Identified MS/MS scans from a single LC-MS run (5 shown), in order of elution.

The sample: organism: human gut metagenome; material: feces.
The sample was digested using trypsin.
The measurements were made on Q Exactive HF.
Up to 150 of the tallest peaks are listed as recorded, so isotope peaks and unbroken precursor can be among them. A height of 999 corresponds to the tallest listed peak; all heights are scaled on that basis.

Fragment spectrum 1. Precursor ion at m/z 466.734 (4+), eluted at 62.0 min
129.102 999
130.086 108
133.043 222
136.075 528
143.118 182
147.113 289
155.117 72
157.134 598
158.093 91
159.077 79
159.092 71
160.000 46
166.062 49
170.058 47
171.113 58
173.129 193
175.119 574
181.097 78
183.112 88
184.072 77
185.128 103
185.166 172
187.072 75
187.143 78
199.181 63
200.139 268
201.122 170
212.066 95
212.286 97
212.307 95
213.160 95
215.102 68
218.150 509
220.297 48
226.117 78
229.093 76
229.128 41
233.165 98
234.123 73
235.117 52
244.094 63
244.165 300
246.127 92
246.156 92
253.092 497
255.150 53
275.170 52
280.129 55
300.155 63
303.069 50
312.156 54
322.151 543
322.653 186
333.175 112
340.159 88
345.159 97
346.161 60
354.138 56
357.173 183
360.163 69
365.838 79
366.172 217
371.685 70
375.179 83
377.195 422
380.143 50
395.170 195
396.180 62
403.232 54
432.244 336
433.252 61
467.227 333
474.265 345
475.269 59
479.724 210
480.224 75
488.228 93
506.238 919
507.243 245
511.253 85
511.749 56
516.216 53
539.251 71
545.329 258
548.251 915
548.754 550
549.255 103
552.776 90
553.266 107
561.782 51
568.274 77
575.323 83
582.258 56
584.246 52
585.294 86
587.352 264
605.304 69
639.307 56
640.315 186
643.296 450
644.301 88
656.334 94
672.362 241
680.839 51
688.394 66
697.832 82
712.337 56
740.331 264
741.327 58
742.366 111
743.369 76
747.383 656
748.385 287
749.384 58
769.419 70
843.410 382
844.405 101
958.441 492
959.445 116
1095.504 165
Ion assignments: 175.119 (y1 +R), 246.156 (y2 +A), 377.195 (y3 +M), 506.238 (y4 +E), 643.296 (y5 +H), 322.151 (y5^2), 215.102 (y5^3), 742.366 (y6 +V), 371.685 (y6^2), 843.410 (y7 +T), 958.441 (y8 +D), 479.724 (y8^2), 1095.504 (y9 +H), 548.251 (y9^2), 365.838 (y9^3), 640.315 (y11^2 +AI), 697.832 (y12^2 +D), 585.294 (b5), 656.334 (b6 +A), 769.419 (b7 +I), 511.253 (b9^2 +HD), 561.782 (b10^2 +T), 158.093 (y1-17), 229.128 (y2-17), 488.228 (y4-18), 539.251 (y9-18^2), 226.117 (b2-17), 340.159 (b3-17), 568.274 (b5-17), 639.307 (b6-17), 552.776 (b10-18^2), 553.266 (b10-17^2), 300.155 (internal-LDA), 354.138 (internal-HDT), 467.227 (internal-IHDT), 322.653 (y5^2 isotope), 480.224 (y8^2 isotope), 507.243 (y4 isotope), 511.749 (b9^2 isotope), 548.754 (y9^2 isotope), 549.255 (y9^2 2nd isotope), 644.301 (y5 isotope), 743.369 (y6 isotope), 959.445 (y8 isotope)
Match: KNNLDAIHDTVHEMAR (prob. 99%)
Mods: none; Elemental formula: C77H126N26O26S; Share of listed intensity explained: 43%; Measured neutral mass: 1862.907 Da

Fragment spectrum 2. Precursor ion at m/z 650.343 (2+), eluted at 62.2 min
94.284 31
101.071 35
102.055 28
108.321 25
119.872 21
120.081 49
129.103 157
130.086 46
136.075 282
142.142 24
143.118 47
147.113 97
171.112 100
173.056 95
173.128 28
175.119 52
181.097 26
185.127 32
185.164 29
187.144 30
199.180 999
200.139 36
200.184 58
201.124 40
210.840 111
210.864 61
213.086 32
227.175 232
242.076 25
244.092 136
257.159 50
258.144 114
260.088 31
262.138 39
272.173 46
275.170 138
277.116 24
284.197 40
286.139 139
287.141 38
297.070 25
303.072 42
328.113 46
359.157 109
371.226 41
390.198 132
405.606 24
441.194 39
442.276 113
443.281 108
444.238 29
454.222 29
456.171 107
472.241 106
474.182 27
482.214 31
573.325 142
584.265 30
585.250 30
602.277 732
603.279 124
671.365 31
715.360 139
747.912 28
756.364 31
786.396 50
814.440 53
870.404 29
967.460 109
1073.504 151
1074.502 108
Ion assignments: 147.113 (y1 +K), 275.170 (y2 +Q), 390.198 (y3 +D), 602.277 (y5 +PD), 715.360 (y6 +L), 1073.504 (y10), 227.175 (b2 +LI), 284.197 (b3 +G), 371.226 (b4 +S), 129.103 (y1-18), 130.086 (y1-17), 257.159 (y2-18), 258.144 (y2-17), 584.265 (y5-18), 585.250 (y5-17), 199.180 (a2), 143.118 (internal-IG-28), 171.112 (internal-IG), 213.086 (internal-PD), 242.076 (internal-GSD-18), 244.092 (internal-DQ), 260.088 (internal-GSD), 328.113 (internal-PDD), 359.157 (internal-GSDV), 441.194 (internal-LPDD), 456.171 (internal-PDDQ), 101.071 (imm. Q), 200.184 (a2 isotope), 603.279 (y5 isotope), 1074.502 (y10 isotope)
Match: LIGSDVLPDDQK (prob. 99%)
Mods: none; Elemental formula: C56H94N14O21; Share of listed intensity explained: 64%; Measured neutral mass: 1298.671 Da

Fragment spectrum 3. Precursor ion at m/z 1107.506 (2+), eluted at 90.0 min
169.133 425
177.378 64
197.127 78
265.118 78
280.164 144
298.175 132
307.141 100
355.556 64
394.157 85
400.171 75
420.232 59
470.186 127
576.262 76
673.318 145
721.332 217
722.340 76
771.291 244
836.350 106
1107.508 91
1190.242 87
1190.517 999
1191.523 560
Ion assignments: 307.141 (y2 +C(cam)K), 420.232 (y3 +L), 721.332 (y5 +WD), 836.350 (y6 +D), 1190.517 (y9 +PQE), 1107.508 (p^2), 169.133 (internal-PV-28), 197.127 (internal-PV), 265.118 (internal-TY), 280.164 (internal-PVT-18), 298.175 (internal-PVT), 394.157 (internal-TYE), 470.186 (internal-PQED), 771.291 (internal-PQEDWD), 722.340 (y5 isotope), 1191.523 (y9 isotope)
Match: YAPVTYETVPQEDWDLC(cam)K (prob. 90%)
Mods: carbamidomethylation on C17; Elemental formula: C100H144N22O33S; Share of listed intensity explained: 87%; Measured neutral mass: 2212.997 Da

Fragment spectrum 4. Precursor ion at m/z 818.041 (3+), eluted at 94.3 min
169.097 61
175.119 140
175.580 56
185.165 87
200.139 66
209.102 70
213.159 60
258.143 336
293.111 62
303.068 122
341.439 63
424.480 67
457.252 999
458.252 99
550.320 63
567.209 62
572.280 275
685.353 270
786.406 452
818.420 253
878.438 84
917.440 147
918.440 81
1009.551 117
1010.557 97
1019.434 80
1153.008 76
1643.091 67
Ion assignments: 175.119 (y1 +R), 457.252 (y4 +GPQ), 572.280 (y5 +D), 685.353 (y6 +L), 786.406 (y7 +T), 917.440 (y8 +M), 258.143 (b3 +SGI), 209.102 (internal-HA), 458.252 (y4 isotope), 918.440 (y8 isotope)
Match: SGIMC(cam)TIHAYTGDQMTLDGPQR (prob. 90%)
Mods: carbamidomethylation on C5; Elemental formula: C101H162N30O35S3; Share of listed intensity explained: 65%; Measured neutral mass: 2451.101 Da

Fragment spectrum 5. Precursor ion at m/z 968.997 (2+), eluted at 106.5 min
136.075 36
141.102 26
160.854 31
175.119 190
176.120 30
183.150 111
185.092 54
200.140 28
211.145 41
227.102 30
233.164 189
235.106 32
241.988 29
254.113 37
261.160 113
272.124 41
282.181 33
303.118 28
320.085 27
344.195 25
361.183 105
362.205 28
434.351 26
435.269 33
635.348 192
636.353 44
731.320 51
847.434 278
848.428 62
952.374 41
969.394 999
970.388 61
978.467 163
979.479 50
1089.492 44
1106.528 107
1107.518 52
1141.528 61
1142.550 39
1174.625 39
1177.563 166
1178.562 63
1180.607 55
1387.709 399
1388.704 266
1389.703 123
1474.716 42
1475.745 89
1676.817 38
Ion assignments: 175.119 (y1 +R), 435.269 (y3 +FI), 635.348 (y5 +AE), 847.434 (y7 +PD), 978.467 (y8 +M), 1106.528 (y9 +Q), 1177.563 (y10 +A), 1387.709 (y12 +PI), 1474.716 (y13 +S), 1676.817 (y15 +TT), 261.160 (b2 +FI), 362.205 (b3 +T), 1089.492 (y9-17), 344.195 (b3-18), 233.164 (a2), 183.150 (internal-PI-28), 185.092 (internal-SP), 211.145 (internal-PI), 282.181 (internal-PIA), 636.353 (y5 isotope), 1178.562 (y10 isotope), 1388.704 (y12 isotope), 1389.703 (y12 2nd isotope)
Match: FITTSPIAQMPDAEFIR (prob. 99%)
Mods: none; Elemental formula: C88H137N21O26S; Share of listed intensity explained: 57%; Measured neutral mass: 1935.979 Da